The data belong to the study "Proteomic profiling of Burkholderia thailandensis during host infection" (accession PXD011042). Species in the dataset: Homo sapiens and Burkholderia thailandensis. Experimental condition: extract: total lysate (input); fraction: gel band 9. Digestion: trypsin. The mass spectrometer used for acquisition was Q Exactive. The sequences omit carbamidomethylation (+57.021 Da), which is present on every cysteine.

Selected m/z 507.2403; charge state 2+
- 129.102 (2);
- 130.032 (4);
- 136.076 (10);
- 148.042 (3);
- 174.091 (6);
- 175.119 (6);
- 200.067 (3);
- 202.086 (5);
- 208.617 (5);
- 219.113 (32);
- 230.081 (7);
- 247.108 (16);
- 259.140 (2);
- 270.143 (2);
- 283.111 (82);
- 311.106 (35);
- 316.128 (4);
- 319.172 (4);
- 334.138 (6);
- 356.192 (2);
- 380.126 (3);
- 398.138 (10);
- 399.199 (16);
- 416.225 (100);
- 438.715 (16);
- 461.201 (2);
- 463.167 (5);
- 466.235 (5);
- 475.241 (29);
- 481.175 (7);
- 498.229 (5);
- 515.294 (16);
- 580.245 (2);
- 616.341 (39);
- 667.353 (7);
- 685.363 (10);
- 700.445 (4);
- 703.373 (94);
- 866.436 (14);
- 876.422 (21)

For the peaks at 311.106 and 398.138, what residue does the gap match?
The match is serine (S): gap 87.032, residue mass 87.032.

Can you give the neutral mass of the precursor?
1012.466 Da [(m/z − 1.00728) × 2].

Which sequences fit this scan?
M(+15.99)YSTVPGSR
Match probability: 0.99

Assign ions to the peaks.
- 136.076: imm Y
- 175.119: y_1
- 208.617: y_4^2
- 247.108: b_2-CH4SO
- 283.111: a_2
- 311.106: b_2
- 319.172: y_3
- 334.138: b_3-CH4SO
- 380.126: b_3-H2O
- 398.138: b_3
- 399.199: y_4-NH3
- 416.225: y_4
- 475.241: parent-CH4SO^2
- 481.175: b_4-H2O
- 498.229: parent-H2O^2
- 515.294: y_5
- 580.245: b_5-H2O
- 616.341: y_6
- 685.363: y_7-H2O
- 703.373: y_7
- 866.436: y_8

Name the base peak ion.
m/z 416.225 is assigned as y_4, that is, the last 4 residues (PGSR), charge 1+.